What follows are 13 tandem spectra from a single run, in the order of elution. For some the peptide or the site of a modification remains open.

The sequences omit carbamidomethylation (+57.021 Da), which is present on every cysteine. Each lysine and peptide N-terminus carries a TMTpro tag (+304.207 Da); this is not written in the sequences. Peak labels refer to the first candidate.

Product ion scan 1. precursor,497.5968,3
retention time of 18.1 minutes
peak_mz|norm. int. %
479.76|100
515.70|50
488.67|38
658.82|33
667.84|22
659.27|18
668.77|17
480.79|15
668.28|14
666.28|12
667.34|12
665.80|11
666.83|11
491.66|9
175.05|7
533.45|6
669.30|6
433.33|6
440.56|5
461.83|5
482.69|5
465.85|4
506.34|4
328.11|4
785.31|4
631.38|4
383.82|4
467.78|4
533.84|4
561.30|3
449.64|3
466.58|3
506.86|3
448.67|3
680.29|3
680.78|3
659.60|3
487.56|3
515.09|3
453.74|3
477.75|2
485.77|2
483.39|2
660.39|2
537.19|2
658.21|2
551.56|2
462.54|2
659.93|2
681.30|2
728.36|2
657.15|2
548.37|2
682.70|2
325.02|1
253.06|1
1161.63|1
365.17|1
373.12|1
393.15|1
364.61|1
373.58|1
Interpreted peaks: 175.05 -> y(1) +R, 631.38 -> y(5), 465.85 -> y(9)²⁺, 433.33 -> b(1) +Q, 561.30 -> b(2) +Q, 658.82 -> b(10)²⁺, 533.45 -> a(2), 491.66 -> precursor-H2O³⁺
Assignment: QQQGGGGRQDR
How sure: 70%

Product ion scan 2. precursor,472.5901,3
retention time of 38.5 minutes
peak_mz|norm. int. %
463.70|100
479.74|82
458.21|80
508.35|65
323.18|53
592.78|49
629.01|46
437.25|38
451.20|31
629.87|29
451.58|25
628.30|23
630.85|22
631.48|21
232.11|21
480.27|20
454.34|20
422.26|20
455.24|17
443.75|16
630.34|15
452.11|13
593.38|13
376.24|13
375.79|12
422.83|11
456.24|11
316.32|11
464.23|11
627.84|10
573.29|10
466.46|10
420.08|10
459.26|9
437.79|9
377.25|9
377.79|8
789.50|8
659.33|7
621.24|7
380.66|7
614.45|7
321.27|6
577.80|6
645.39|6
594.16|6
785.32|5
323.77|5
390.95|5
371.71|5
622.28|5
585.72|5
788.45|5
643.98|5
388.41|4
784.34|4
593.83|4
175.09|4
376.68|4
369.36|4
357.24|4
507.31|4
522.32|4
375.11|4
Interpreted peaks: 175.09 -> y(1) +R, 232.11 -> y(2) +G, 458.21 -> y(4) +PE, 573.29 -> y(5) +D, 785.32 -> y(7) +PD, 631.48 -> b(3) +GIR, 316.32 -> b(3)²⁺, 422.26 -> b(5)²⁺ +PD, 479.74 -> b(6)²⁺ +D, 592.78 -> b(8)²⁺ +PE, 614.45 -> b(3)-NH3, 459.26 -> y(4) 13C
Assignment: GIRPDDPEGR
How sure: 60%

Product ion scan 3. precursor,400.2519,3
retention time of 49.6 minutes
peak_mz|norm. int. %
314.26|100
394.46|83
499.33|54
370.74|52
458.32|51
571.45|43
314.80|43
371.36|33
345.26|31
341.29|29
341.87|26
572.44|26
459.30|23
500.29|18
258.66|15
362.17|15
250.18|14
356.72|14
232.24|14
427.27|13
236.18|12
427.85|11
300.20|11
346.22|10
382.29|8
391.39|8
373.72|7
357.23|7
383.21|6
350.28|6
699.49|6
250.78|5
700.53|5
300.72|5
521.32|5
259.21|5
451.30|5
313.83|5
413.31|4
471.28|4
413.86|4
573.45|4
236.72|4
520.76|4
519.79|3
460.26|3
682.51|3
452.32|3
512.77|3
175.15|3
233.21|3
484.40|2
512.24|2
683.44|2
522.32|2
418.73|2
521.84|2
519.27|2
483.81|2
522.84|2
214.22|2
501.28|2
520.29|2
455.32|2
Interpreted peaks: no assignments
Assignment: no reliable match

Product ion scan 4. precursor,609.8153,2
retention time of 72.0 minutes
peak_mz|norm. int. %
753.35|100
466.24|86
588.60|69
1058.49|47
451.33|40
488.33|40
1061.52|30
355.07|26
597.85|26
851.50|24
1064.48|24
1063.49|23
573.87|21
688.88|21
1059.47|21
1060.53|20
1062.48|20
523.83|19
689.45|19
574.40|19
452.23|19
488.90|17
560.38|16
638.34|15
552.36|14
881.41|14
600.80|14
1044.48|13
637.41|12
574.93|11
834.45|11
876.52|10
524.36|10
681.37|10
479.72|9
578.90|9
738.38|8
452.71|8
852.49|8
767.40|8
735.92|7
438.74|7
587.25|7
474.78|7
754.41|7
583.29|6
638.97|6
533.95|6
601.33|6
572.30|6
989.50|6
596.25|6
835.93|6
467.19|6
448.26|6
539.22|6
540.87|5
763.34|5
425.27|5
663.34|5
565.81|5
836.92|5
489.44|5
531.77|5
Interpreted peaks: no assignments
Assignment: none found

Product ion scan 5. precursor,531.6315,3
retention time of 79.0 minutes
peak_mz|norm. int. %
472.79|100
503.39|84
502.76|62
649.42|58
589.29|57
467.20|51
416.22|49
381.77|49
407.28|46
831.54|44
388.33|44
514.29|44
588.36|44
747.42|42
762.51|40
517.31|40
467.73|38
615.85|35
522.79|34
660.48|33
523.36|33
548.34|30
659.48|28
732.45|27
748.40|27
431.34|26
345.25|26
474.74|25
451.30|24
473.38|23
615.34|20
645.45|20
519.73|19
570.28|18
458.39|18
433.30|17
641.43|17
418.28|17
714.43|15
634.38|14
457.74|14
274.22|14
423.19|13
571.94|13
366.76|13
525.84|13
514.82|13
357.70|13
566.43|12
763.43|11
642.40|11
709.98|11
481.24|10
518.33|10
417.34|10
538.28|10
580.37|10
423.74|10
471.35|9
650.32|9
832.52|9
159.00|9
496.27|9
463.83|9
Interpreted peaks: 274.22 -> y(2) +VR, 345.25 -> y(3) +A, 416.22 -> y(4) +A, 517.31 -> y(5) +T, 588.36 -> y(6) +A, 659.48 -> y(7) +A, 423.19 -> y(8)²⁺ +W, 634.38 -> b(3) +EAE, 747.42 -> b(4) +L, 502.76 -> b(6)²⁺ +WA, 538.28 -> b(7)²⁺ +A, 589.29 -> b(8)²⁺ +T, 615.34 -> b(9)-H2O²⁺, 159.00 -> imm. W, 417.34 -> y(4) 13C, 518.33 -> y(5) 13C, 748.40 -> b(4) 13C
Assignment: EAELWAATAAVR picked at isotope +1
How sure: 90%
PTMs: only the fixed ones

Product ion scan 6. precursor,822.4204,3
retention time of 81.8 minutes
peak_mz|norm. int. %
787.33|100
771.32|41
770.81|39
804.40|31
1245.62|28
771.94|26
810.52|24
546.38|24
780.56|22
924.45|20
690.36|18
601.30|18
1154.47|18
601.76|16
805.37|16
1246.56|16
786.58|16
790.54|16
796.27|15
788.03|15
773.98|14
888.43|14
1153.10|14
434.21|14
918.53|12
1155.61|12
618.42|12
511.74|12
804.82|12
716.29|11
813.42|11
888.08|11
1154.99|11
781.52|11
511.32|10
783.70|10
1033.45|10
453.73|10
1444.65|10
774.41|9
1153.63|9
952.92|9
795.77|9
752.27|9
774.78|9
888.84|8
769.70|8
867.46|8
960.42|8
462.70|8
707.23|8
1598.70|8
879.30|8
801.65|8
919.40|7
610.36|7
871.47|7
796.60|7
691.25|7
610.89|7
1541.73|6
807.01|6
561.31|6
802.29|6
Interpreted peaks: no assignments
Assignment: unknown

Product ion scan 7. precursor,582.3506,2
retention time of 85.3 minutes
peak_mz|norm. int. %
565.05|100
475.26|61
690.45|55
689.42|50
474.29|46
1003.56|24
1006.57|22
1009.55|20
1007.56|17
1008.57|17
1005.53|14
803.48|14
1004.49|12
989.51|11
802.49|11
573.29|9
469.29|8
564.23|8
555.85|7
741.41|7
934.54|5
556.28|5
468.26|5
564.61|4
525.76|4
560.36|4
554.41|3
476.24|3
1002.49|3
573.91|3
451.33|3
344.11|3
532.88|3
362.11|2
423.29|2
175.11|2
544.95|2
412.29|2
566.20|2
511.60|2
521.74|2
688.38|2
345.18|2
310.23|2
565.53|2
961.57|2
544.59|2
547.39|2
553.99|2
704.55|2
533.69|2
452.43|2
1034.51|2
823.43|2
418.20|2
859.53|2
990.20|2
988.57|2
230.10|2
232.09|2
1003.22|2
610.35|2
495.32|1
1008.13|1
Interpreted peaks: no assignments
Assignment: no reliable match

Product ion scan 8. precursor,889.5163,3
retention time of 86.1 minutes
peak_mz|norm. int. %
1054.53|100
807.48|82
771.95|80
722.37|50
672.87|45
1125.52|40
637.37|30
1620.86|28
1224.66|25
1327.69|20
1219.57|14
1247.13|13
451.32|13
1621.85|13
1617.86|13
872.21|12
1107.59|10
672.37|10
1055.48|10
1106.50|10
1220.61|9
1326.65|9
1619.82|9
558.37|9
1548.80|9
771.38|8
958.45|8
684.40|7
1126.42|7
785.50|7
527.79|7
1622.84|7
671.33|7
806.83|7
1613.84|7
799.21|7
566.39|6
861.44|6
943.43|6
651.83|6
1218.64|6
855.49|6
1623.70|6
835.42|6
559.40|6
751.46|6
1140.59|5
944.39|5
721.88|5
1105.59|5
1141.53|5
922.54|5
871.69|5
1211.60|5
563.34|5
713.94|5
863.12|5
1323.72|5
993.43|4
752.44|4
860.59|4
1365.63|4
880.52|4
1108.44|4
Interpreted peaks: no assignments
Assignment: no peptide assigned

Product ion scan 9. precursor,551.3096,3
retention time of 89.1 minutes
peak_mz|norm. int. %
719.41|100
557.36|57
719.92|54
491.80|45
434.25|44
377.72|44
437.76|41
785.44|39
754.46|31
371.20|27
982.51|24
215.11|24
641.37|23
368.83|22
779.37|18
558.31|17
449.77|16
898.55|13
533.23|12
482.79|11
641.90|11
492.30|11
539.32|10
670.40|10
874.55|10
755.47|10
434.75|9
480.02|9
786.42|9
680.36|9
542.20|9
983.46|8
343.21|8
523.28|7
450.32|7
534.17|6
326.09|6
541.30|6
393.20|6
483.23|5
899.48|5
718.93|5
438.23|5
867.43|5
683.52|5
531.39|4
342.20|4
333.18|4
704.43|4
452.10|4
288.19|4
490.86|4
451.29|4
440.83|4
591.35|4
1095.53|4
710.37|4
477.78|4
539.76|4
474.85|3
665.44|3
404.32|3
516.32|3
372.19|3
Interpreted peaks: no assignments
Assignment: no reliable match

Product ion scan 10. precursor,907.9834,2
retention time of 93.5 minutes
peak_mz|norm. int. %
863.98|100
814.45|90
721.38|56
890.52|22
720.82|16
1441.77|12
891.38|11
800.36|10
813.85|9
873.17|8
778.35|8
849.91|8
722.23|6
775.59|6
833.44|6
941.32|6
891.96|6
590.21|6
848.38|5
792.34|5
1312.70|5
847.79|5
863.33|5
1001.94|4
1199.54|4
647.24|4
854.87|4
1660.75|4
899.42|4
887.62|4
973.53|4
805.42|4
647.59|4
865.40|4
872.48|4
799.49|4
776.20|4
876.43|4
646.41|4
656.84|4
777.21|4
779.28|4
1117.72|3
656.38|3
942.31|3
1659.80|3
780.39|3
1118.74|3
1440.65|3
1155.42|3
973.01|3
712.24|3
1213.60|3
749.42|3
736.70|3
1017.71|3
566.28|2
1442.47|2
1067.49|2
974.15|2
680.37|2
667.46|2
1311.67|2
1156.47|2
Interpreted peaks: no assignments
Assignment: not identified

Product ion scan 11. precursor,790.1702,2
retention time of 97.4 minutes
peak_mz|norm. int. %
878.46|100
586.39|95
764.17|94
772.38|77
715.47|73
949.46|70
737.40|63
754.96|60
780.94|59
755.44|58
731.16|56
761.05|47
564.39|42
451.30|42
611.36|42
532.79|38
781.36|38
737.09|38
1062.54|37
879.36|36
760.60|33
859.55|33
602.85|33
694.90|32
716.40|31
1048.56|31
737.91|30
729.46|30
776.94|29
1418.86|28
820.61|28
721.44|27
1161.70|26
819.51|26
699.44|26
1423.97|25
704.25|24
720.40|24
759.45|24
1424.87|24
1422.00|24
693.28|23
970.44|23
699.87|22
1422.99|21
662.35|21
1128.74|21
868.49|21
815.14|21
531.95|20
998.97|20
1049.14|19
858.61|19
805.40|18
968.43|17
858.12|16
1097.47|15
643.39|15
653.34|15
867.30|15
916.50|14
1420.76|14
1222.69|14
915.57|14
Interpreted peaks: no assignments
Assignment: no confident match

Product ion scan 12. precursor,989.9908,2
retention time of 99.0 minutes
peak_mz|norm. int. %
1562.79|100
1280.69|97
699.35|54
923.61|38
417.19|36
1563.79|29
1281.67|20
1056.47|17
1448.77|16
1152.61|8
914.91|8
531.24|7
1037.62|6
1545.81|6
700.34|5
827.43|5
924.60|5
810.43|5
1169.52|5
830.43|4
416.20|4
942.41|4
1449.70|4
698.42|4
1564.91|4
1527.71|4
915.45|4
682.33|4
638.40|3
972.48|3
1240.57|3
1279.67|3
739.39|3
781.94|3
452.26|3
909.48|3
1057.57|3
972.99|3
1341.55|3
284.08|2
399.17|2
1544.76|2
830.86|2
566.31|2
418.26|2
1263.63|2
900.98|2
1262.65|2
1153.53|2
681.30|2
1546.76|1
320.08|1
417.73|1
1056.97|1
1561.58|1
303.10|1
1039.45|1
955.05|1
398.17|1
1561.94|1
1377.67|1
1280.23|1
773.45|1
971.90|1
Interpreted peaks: no assignments
Assignment: no peptide assigned

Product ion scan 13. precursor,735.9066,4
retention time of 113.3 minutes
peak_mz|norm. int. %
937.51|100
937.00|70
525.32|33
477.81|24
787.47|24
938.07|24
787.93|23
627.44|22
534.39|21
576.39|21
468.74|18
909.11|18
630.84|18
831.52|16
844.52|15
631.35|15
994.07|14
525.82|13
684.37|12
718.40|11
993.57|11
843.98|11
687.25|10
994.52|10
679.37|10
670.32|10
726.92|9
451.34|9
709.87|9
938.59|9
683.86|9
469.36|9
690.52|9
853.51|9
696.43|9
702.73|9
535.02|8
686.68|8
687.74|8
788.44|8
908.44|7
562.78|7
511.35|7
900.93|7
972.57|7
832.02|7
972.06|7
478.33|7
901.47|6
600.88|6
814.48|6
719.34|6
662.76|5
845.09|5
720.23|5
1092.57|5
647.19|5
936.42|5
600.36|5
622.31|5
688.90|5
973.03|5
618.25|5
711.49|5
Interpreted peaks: no assignments
Assignment: unknown

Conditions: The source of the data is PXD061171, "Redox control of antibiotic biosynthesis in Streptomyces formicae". Species sampled: Streptomyces formicae. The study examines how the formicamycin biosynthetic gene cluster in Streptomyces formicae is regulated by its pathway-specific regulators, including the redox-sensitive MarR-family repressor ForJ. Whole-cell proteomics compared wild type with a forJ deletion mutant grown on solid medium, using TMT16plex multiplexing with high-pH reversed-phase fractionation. Recorded for this sample: material: whole-cell biomass; medium: SFM agar; time: 5 days growth. Digestion protease: trypsin. MS2 spectra: CID, acquired on Orbitrap Eclipse. Fragments were measured at unit resolution, so match them within 0.5 m/z.